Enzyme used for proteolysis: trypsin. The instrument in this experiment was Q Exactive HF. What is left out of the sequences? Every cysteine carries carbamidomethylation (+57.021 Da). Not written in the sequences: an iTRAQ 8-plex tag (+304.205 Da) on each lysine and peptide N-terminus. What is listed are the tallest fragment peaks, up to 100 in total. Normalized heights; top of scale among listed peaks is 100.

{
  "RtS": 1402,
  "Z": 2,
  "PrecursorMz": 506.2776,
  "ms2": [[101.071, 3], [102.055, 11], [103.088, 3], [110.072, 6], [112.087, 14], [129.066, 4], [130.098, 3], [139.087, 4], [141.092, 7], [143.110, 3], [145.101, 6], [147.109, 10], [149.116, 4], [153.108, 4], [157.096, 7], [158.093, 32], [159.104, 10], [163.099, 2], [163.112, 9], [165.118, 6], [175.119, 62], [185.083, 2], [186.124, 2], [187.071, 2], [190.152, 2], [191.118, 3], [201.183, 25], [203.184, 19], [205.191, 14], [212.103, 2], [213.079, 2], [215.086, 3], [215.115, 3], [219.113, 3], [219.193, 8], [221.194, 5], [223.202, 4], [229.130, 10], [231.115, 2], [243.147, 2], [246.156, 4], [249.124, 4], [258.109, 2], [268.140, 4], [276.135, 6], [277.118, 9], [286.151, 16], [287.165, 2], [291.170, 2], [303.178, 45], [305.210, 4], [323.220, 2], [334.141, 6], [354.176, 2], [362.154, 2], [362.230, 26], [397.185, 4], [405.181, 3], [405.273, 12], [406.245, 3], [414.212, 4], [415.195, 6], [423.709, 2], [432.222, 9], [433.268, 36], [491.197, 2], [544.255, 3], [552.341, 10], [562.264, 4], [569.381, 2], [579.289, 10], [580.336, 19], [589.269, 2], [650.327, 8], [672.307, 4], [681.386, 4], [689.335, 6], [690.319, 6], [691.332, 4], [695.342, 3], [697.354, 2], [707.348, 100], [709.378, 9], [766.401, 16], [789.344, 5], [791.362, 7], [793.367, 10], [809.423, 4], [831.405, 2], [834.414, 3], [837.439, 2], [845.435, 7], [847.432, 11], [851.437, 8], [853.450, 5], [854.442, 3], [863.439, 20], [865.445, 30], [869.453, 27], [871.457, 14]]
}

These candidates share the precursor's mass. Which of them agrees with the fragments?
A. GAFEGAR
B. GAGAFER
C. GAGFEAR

A, that is, GAFEGAR.

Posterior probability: 0.99
Fragment assignments:
  175.119 y1
  303.178 y3
  433.268 b2
  158.093 y1-NH3
  362.230 b1
  580.336 b3
  286.151 y3-NH3
  766.401 b5
  112.087 Imm-R-NH3
  405.273 a2
  102.055 Imm-E
  552.341 a3
  579.289 y5
  229.130 y2-NH3
  709.378 b4
  432.222 y4
  650.327 y6
  334.141 int(FEG)
  415.195 y4-NH3
  562.264 y5-NH3
  305.210 cleaved tag
  681.386 a4
  414.212 y4-H2O
  246.156 y2
  258.109 int(EGA)
  837.439 b6